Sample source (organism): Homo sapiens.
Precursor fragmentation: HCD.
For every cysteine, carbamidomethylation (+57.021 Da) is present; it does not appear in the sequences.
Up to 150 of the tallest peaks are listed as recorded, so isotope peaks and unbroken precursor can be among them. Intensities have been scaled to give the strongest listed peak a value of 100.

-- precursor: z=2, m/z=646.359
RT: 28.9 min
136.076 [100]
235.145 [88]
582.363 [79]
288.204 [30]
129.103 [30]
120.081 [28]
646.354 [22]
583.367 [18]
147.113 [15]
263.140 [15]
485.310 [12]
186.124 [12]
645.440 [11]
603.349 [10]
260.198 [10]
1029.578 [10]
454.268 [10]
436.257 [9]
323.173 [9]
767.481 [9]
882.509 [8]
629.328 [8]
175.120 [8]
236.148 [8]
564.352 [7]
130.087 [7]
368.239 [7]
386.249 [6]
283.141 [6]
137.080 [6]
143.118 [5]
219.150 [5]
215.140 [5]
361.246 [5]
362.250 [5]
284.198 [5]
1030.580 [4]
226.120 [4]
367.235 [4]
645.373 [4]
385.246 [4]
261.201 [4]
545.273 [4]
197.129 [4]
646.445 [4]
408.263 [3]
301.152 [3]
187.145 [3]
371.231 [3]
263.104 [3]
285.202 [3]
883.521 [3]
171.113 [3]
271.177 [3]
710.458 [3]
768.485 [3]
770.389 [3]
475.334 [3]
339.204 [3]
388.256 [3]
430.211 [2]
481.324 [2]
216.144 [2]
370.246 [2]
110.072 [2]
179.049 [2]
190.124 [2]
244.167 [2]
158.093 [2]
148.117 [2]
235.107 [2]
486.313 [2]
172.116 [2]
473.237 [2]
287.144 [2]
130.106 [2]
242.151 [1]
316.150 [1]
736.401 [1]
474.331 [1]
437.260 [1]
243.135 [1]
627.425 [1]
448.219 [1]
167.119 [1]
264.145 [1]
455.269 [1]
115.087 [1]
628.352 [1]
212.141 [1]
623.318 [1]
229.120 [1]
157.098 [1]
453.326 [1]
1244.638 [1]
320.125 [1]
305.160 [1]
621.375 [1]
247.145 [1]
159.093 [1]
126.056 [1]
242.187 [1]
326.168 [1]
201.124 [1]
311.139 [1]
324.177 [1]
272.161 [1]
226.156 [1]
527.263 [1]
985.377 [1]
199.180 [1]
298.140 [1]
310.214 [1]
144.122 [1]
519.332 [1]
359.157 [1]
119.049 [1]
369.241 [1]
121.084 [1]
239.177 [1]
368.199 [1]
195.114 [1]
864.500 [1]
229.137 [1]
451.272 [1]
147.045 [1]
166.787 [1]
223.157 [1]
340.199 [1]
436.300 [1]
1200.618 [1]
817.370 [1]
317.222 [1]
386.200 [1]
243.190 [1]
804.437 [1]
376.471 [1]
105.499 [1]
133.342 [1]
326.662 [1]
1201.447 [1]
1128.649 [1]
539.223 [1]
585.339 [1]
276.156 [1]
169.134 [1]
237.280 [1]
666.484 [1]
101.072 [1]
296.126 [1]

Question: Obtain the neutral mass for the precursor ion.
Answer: It comes to 1290.703 Da, via (m/z − 1.00728) × 2.

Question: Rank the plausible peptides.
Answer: YVFDGKPPQLK, very strong, 99%

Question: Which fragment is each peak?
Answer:
- 147.113: y1
- 260.198: y2
- 388.256: y3
- 485.310: y4
- 582.363: y5
- 710.458: y6
- 767.481: y7
- 882.509: y8
- 1029.578: y9
- 1128.649: y10
- 263.140: b2
- 129.103: y1-H2O
- 130.087: y1-NH3
- 242.187: y2-H2O
- 370.246: y3-H2O
- 371.231: y3-NH3
- 864.500: y8-H2O
- 235.145: a2
- 646.354: p(2+)
- 167.119: internal PP-CO
- 186.124: internal GK
- 195.114: internal PP
- 219.150: internal VF-CO
- 226.120: internal PQ
- 226.156: internal KP
- 235.107: internal FD-CO
- 242.151: internal QL
- 247.145: internal VF
- 263.104: internal FD
- 301.152: internal DGK
- 320.125: internal FDG
- 323.173: internal PPQ
- 339.204: internal PQL
- 436.257: internal PPQL
- 448.219: internal FDGK
- 101.072: immonium Q
- 120.081: immonium F
- 136.076: immonium Y
- 121.084: immonium F isotope
- 130.106: y1-H2O isotope
- 137.080: immonium Y isotope
- 148.117: y1 isotope
- 236.148: a2 isotope
- 261.201: y2 isotope
- 264.145: b2 isotope
- 324.177: internal PPQ isotope
- 437.260: internal PPQL isotope
- 486.313: y4 isotope
- 583.367: y5 isotope
- 768.485: y7 isotope
- 1030.580: y9 isotope

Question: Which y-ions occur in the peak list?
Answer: y1, y2, y3, y4, y5, y6, y7, y8, y9 and y10.

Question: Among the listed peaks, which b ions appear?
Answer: b2.

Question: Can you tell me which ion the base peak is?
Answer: The peak at m/z 136.076 is immonium Y: the immonium ion of tyrosine.